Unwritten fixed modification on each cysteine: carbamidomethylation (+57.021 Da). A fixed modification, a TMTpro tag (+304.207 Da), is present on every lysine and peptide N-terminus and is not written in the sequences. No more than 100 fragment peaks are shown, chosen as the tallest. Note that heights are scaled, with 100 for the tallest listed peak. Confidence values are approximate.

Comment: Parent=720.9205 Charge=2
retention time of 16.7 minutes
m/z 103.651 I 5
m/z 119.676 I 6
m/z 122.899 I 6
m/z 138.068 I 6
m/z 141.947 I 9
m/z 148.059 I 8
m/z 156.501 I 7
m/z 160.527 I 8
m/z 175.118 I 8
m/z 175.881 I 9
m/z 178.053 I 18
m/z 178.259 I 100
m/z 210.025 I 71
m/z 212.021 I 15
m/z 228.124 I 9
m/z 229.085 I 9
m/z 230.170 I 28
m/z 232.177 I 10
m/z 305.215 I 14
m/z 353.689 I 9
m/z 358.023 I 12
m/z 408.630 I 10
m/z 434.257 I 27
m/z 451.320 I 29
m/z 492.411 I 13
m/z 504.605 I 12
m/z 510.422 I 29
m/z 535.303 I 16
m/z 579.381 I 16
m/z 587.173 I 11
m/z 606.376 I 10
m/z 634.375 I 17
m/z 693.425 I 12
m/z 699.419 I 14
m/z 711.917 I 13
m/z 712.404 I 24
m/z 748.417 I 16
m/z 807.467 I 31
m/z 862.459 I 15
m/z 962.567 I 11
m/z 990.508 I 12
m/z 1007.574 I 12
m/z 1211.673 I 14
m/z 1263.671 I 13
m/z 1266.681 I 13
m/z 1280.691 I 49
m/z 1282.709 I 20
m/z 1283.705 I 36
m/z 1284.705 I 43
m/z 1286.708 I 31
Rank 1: ETVNNQK - firm, 99%
Mods: only the fixed ones
Formula: C49[13C]14H107N13[15N]4O20
Calculated monoisotopic mass: 1439.8229 Da
Error: +2.4 ppm
Explained intensity: 28%
Cleavages seen: 6 of 6
Organism: Mus musculus
Residues whose order the peaks leave open: none
Peak labels: 807.467 y4, 451.320 y1, 434.257 b1, 712.404 p-NH3++, 634.375 b3, 748.417 b4, 535.303 b2, 579.381 y2, 862.459 b5, 305.215 cleaved tag, 711.917 p-H2O++, 990.508 b6, 693.425 y3, 1007.574 y6, 606.376 a3

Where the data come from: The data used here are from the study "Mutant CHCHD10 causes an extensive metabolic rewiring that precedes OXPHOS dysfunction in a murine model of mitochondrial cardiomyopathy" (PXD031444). The sample was obtained from Mus musculus. Recorded for this sample: material: heart. For digestion, trypsin was used. The peptide ions were fragmented by HCD; the mass spectrometer was Orbitrap Fusion Lumos.